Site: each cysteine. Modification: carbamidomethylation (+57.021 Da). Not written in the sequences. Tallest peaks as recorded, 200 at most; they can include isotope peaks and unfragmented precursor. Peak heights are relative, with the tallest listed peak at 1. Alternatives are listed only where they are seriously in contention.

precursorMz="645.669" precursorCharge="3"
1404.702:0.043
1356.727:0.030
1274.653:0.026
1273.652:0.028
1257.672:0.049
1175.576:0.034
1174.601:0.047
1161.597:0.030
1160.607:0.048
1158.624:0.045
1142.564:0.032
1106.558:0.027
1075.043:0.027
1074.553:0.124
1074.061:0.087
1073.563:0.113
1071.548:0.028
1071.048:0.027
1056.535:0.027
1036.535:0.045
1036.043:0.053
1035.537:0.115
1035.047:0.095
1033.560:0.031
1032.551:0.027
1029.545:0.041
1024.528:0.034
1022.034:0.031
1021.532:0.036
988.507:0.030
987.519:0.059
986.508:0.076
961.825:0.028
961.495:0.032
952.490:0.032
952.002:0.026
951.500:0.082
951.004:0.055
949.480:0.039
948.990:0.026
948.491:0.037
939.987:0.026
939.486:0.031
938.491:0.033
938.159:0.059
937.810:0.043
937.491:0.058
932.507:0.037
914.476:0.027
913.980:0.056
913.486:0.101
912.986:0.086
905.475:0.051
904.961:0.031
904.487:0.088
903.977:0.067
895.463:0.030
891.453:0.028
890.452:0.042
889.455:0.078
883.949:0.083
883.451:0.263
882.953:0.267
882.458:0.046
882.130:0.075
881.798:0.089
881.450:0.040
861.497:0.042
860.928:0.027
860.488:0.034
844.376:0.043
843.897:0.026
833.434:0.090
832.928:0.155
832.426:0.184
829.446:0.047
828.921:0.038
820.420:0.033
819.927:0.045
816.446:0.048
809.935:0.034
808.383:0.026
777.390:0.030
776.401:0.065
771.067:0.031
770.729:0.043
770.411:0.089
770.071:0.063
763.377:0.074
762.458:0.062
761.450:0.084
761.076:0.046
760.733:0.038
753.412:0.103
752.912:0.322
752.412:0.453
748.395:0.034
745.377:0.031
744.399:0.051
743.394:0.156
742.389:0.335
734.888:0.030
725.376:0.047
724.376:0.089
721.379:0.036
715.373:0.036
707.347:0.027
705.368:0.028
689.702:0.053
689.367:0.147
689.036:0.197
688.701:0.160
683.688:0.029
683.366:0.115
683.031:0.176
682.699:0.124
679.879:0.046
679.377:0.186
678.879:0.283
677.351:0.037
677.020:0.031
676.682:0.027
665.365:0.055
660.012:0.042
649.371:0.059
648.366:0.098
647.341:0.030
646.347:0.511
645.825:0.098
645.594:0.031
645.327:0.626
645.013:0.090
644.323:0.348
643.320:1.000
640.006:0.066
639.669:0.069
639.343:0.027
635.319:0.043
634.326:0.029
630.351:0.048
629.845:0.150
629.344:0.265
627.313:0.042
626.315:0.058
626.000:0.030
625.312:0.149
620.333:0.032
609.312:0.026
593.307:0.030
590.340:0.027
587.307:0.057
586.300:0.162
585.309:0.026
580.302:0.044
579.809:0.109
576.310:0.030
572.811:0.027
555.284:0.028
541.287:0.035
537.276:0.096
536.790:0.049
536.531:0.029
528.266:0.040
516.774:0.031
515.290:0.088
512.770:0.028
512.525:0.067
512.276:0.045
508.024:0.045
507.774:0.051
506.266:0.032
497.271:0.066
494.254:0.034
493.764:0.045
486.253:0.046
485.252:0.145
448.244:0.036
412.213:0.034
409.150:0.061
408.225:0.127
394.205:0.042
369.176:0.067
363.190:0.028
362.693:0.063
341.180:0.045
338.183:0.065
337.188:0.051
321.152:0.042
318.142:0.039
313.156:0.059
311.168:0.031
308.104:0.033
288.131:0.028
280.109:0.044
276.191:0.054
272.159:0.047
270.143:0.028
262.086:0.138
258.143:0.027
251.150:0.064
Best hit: GITCFVVEGRPEGLSVSK 90%
PTMs: only the fixed ones
Molecular formula: C84H139N23O27S
Explained intensity: 23%
Cleavages seen: 8 of 17
Neutral mass: 1933.985 Da
Labelled peaks: 258.143 = internal GLS, 272.159 = b3, 515.290 = y10^2+, 555.284 = y15^3+, 579.809 = y11^2+, 620.333 = y12-H2O^2+, 629.344 = y12^2+, 629.845 = y12^2+ isotope, 630.351 = y12^2+ 2nd isotope, 639.669 = precursor-H2O^3+, 640.006 = precursor-H2O^3+ isotope, 678.879 = y13^2+, 679.377 = y13^2+ isotope, 679.879 = y13^2+ 2nd isotope, 752.412 = y14^2+, 752.912 = y14^2+ isotope, 753.412 = y14^2+ 2nd isotope, 777.390 = b7, 816.446 = y8, 832.426 = y15^2+, 832.928 = y15^2+ isotope, 833.434 = y15^2+ 2nd isotope, 882.953 = y16^2+, 883.451 = y16^2+ isotope, 883.949 = y16^2+ 2nd isotope, 1257.672 = y12

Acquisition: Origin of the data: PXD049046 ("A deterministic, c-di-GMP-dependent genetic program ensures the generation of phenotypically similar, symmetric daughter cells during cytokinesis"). The analysed material came from Myxococcus xanthus. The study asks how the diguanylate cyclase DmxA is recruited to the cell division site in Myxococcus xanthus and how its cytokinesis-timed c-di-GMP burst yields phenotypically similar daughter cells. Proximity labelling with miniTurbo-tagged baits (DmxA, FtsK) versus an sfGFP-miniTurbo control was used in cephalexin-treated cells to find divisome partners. Sample details: material: cells; treatment: biotin 100 µM and cephalexin 35 µg/ml; time: 4 h; medium: 1% CTT liquid medium; extract: streptavidin enrichment of biotinylated proteins, on-bead tryptic digest. enzyme=trypsin. MS instrument: Orbitrap Exploris 480 | fragmentation: HCD.